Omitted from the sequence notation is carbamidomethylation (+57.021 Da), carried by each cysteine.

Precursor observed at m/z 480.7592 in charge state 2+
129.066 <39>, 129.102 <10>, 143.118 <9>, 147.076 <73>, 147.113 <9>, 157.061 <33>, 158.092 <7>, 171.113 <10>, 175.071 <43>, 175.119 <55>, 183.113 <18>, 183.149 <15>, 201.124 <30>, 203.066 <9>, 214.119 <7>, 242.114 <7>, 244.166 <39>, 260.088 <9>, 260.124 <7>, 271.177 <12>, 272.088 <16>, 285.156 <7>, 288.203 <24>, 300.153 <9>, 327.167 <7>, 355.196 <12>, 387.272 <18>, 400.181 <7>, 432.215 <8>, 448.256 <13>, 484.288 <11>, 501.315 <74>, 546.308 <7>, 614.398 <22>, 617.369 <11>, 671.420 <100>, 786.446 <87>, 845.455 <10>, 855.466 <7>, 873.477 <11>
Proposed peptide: SSDGLNVLR - 0.99
Modifications: none
Formula: C39H69N13O15
Error: +0.2 ppm
Backbone bonds with an ion: 8 of 8
Precursor neutral mass: 959.504 Da
Residues whose order the peaks leave open: none
What each peak is:
129.066 <39> "?", 129.102 <10> "?", 143.118 <9> "internal-GL-28", 147.076 <73> "a2", 147.113 <9> "?", 157.061 <33> "b2-18", 158.092 <7> "y1-17", 171.113 <10> "internal-GL", 175.071 <43> "b2", 175.119 <55> "y1", 183.113 <18> "?", 183.149 <15> "?", 201.124 <30> "?", 203.066 <9> "internal-SD", 214.119 <7> "internal-NV", 242.114 <7> "?", 244.166 <39> "?", 260.088 <9> "internal-SDG", 260.124 <7> "?", 271.177 <12> "y2-17", 272.088 <16> "b3-18", 285.156 <7> "internal-GLN", 288.203 <24> "y2", 300.153 <9> "?", 327.167 <7> "?", 355.196 <12> "?", 387.272 <18> "y3", 400.181 <7> "internal-DGLN", 432.215 <8> "?", 448.256 <13> "?", 484.288 <11> "y4-17", 501.315 <74> "y4", 546.308 <7> "?", 614.398 <22> "y5", 617.369 <11> "?", 671.420 <100> "y6", 786.446 <87> "y7", 845.455 <10> "?", 855.466 <7> "y8-18", 873.477 <11> "y8"

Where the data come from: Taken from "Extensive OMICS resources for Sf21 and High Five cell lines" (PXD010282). The study's record names Spodoptera frugiperda and Trichoplusia ni. Recorded for this sample: strain: Sf21; material: cells; extract: tryptic peptides, high pH reversed-phase prefractionated; method: MaxQuant Andromeda peak list, HCD FTMS. Digestion of the proteins employed trypsin. Fragment m/z values are singly charged equivalents where a charge could be assigned, and as recorded otherwise.